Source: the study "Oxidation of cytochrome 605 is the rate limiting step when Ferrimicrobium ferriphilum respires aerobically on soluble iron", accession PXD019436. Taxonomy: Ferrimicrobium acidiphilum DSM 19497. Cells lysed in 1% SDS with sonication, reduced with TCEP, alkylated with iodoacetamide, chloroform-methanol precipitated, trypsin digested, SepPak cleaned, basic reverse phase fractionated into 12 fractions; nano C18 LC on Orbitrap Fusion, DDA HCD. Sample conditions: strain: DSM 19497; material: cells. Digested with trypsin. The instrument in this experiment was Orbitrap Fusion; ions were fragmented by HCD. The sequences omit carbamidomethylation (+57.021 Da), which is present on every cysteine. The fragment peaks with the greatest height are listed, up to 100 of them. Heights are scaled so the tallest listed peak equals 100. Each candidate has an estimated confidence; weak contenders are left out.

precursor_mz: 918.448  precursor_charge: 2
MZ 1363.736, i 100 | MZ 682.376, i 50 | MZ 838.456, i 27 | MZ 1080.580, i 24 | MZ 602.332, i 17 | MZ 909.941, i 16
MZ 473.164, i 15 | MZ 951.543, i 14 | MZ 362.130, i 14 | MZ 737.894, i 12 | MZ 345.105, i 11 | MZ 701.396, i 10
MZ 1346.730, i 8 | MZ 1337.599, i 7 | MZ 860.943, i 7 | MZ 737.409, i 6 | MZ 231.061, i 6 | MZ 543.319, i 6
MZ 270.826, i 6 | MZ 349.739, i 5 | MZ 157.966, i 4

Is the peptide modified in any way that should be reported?
Nope.

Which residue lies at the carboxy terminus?
R, that is, arginine.

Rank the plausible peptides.
DDNQPSVEIHVLQGER (99%)

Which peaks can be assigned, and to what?
mz,ion
231.061,b2
345.105,b3
473.164,b4
602.332,y5
682.376,y12++
701.396,y6
737.894,y13-NH3++
838.456,y7
860.943,y15++
909.941,precursor-NH3++
951.543,y8
1080.580,y9
1346.730,y12-NH3
1363.736,y12